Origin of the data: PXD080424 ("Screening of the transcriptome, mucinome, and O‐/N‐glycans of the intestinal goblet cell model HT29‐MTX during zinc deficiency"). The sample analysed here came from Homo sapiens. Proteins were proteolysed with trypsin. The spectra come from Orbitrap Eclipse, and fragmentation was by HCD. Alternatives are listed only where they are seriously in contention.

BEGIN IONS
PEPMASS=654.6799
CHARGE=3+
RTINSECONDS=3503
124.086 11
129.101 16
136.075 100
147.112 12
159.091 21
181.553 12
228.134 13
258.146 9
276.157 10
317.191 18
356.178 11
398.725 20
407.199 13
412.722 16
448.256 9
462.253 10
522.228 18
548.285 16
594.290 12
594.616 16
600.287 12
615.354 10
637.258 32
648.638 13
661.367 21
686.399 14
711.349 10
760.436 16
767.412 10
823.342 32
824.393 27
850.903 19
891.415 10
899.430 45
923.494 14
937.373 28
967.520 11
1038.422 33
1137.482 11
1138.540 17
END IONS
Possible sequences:
#1 INMAHLCVIGSHAVNGVAR	0.60
#2 NLC[+57.0215]NIFPSNIVLAVMEK	0.15
The fragments do not clearly separate these candidates.
Neutral mass: 1961.018 Da
Marked peaks, taking the likeliest candidate:
686.399,y7+
228.134,b2+
967.520,y10+
615.354,y6+